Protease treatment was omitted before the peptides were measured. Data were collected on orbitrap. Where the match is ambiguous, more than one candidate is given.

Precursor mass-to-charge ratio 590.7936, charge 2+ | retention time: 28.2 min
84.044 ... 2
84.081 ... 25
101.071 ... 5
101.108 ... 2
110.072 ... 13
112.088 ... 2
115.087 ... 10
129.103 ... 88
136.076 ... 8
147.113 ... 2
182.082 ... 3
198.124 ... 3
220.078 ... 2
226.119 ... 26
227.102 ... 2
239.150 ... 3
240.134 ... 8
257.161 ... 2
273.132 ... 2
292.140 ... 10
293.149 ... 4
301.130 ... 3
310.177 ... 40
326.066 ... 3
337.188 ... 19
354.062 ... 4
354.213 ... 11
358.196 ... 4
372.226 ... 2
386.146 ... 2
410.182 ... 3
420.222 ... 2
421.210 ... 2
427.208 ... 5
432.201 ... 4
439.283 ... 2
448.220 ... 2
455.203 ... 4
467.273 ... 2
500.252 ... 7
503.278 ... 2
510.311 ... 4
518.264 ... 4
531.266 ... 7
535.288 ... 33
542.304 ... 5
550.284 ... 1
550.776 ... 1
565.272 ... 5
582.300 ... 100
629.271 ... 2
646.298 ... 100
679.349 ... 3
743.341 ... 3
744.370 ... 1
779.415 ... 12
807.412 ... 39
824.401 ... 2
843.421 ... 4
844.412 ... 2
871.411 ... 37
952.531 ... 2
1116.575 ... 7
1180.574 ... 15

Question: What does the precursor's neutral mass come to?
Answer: 1179.573 Da, where the mass equals 2 times (m/z − 1.00728).

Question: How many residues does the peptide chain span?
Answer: Length: 9 residues.

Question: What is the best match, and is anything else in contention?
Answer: RM[+15.9949]QVDPQKY
Confidence: almost certain, 99%

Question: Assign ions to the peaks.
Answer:
m/z 84.044: imm Q-NH3
m/z 84.081: imm K-NH3
m/z 101.071: imm Q
m/z 101.108: imm K
m/z 112.088: imm R-NH3
m/z 136.076: imm Y
m/z 182.082: y1
m/z 293.149: y2-NH3
m/z 310.177: y2
m/z 354.213: PQK internal
m/z 420.222: y3-H2O
m/z 421.210: y3-NH3
m/z 427.208: b7-H2O^2+
m/z 432.201: b3
m/z 467.273: b4-CH4SO
m/z 500.252: b8^2+
m/z 503.278: a4
m/z 518.264: y4-NH3
m/z 531.266: b4
m/z 535.288: y4
m/z 582.300: b5-CH4SO
m/z 629.271: b5-NH3
m/z 646.298: b5
m/z 679.349: b6-CH4SO
m/z 743.341: b6
m/z 807.412: b7-CH4SO
m/z 843.421: a7
m/z 871.411: b7
m/z 1180.574: prec